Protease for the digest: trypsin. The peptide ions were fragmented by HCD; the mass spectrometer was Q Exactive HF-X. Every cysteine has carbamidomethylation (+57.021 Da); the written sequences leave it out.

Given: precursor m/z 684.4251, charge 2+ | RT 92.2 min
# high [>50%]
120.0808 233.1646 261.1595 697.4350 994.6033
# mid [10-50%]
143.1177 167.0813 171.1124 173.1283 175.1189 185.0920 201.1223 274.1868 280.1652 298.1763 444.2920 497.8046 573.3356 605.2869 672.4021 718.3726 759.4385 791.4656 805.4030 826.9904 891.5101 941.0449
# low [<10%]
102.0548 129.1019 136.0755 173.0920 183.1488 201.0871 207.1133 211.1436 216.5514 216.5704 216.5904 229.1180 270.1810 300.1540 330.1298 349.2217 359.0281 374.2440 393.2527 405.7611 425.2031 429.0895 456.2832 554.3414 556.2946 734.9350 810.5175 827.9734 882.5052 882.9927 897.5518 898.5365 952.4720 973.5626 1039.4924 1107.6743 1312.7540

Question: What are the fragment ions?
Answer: y1 = 175.12 | y4 = 444.29 | y7 = 697.44 | y7(2+) = 349.22 | y8 = 810.52 | y8(2+) = 405.76 | y9 = 897.55 | y10 = 994.60 | y10(2+) = 497.80 | y11(2+) = 554.34 | b2 = 261.16 | b3 = 374.24 | a2 = 233.16 | PS-18 internal = 167.08 | SI-28 internal = 173.13 | LP-28 internal = 183.15 | PS internal = 185.09 | SI internal = 201.12 | LP internal = 211.14 | LPS-18 internal = 280.17 | LPS internal = 298.18 | immonium F = 120.08

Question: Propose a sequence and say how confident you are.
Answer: IFLPSIPGVGVLR
Est. probability: 99%
Further peaks fit a co-eluting peptide: GIVEALRPLETLSVEGLVR/3 at m/z 684.40, with b2 = 171.11 | b3 = 270.18 | y2 = 274.19 | y5 = 573.34 | y6 = 672.40 | y7 = 759.44 | y9 = 973.56 | y12 = 1312.75